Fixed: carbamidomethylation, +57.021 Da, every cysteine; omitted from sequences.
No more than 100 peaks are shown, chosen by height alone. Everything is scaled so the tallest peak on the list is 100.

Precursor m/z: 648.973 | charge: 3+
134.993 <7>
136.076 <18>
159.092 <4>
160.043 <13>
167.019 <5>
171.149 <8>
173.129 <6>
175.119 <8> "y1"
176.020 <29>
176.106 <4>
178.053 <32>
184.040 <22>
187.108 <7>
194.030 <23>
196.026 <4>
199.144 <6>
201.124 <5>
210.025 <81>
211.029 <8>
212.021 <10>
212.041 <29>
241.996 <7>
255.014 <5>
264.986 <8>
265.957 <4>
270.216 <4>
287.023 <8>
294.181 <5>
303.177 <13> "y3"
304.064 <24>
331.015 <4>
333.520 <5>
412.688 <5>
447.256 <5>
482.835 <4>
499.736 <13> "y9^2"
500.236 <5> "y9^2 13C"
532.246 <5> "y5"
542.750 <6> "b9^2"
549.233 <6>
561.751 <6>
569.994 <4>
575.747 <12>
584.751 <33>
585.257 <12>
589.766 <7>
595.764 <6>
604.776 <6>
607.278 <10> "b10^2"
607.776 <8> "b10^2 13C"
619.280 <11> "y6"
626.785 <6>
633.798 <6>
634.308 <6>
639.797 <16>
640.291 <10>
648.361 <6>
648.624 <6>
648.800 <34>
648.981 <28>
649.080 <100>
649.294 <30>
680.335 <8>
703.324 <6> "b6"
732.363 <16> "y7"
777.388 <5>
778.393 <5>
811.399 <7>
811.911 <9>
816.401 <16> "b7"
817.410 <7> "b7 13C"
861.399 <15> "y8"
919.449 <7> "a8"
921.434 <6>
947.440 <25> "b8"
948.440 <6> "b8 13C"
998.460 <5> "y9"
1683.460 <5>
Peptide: CRDLSALMHELSNDGAR - confident
Chemical formula: C77H129N27O28S2
Calculated mass: 1943.8942 Da
Protein: BTB/POZ domain-containing protein 10 (Btbd10, Q80X66)
Residues: 266-282
Protein's organism: Mus musculus
Residues the ladder does not order: C1-A6, N13-D14, G15-A16

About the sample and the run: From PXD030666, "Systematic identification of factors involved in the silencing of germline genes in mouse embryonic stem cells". This one is from Mus musculus. Sample conditions: material: embryonic stem cells; genotype: Usp7 knockout; treatment: anti-USP7 immunoprecipitation; extract: USP7 immunoprecipitate. Protease: trypsin. Acquisition was done on Q Exactive Plus.